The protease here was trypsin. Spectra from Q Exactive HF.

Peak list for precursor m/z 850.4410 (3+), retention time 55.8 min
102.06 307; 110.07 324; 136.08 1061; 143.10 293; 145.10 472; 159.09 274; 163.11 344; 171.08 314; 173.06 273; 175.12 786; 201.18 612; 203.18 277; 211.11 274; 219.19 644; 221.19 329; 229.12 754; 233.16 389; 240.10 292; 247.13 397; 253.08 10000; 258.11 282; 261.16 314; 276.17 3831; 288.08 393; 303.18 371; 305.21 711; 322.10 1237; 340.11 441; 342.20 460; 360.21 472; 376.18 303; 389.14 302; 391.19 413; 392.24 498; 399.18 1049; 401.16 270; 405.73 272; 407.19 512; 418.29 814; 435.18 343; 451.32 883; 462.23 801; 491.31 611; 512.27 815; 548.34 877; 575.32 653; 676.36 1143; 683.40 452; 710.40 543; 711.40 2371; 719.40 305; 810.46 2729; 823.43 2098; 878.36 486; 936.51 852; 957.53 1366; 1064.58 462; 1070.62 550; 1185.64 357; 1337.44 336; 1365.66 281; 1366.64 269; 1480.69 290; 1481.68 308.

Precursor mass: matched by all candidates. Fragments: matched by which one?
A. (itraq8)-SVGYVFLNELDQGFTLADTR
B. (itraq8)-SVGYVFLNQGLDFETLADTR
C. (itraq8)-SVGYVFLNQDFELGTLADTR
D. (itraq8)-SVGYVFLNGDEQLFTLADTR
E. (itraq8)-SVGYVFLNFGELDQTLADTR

D, which is (itraq8)-SVGYVFLNGDEQLFTLADTR. Matches among the b and y ions: 15 for A, 14 for B, 14 for C, 17 for D and 14 for E.

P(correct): 99%
Marked peaks: 175.12: y(1), 276.17: y(2), 391.19: y(3), 462.23: y(4), 575.32: y(5), 676.36: y(6), 823.43: y(7), 936.51: y(8), 1064.58: y(9), 1365.66: y(12), 392.24: b(1), 491.31: b(2), 548.34: b(3), 711.40: b(4), 810.46: b(5), 957.53: b(6), 1070.62: b(7), 173.06: int. GD, 233.16: int. FL-CO, 240.10: int. EQ-H2O, 258.11: int. EQ, 261.16: int. FL, 102.06: immonium E, 136.08: immonium Y